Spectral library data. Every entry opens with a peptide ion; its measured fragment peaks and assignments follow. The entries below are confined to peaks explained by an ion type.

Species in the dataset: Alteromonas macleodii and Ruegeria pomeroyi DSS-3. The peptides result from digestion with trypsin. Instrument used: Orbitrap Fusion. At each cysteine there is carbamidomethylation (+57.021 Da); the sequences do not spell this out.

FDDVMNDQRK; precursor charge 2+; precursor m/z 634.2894
- 235.1068 | 20 = a2
- 263.1024 | 28 = b2
- 378.1286 | 100 = b3
- 431.2720 | 52 = y3
- 445.7321 | 17 = y7^2
- 503.2450 | 20 = y8^2
- 529.2751 | 24 = y4-NH3
- 546.3003 | 19 = y4
- 560.7552 | 23 = y9^2
- 660.3397 | 35 = y5
- 791.3835 | 72 = y6
- 890.4486 | 21 = y7
- 1005.4792 | 21 = y8
Confidence: high

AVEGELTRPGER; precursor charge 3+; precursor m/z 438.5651
- 158.0919 | 5 = y1-NH3
- 159.0763 | 3 = internal EG-CO
- 169.0605 | 4 = internal EG-H2O
- 171.1126 | 18 = b2
- 175.1188 | 32 = y1
- 187.0711 | 6 = internal EG
- 298.1033 | 5 = internal EGE-H2O
- 316.1136 | 5 = internal EGE
- 358.1953 | 5 = y6^2
- 361.1825 | 7 = y3
- 414.7377 | 12 = y7^2
- 441.2090 | 6 = y4-NH3
- 458.2354 | 23 = y4
- 479.2596 | 3 = y8^2
- 507.7697 | 45 = y9^2
- 563.2863 | 21 = y10-H2O^2
- 572.2904 | 100 = y10^2
- 597.3092 | 5 = y5-NH3
- 621.8250 | 6 = y11^2
- 698.3571 | 12 = y6-NH3
- 811.4406 | 5 = y7-NH3
Confidence: high

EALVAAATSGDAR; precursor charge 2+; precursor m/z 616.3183
- 171.1125 | 9 = internal VA
- 173.0919 | 20 = a2
- 175.1188 | 18 = y1
- 183.0762 | 13 = b2-H2O
- 185.1647 | 11 = internal LV-CO
- 201.0868 | 70 = b2
- 213.1593 | 6 = internal LV
- 242.1497 | 12 = internal VAA
- 246.1558 | 70 = y2
- 296.1600 | 16 = b3-H2O
- 314.1708 | 39 = b3
- 395.2300 | 10 = b4-H2O
- 418.2042 | 6 = y4
- 466.2640 | 6 = b5-H2O
- 505.2357 | 12 = y5
- 606.2825 | 26 = y6
- 677.3203 | 37 = y7
- 748.3577 | 56 = y8
- 801.3820 | 6 = y9-H2O
- 819.3942 | 100 = y9
- 918.4614 | 35 = y10
- 1031.5555 | 6 = y11
Confidence: high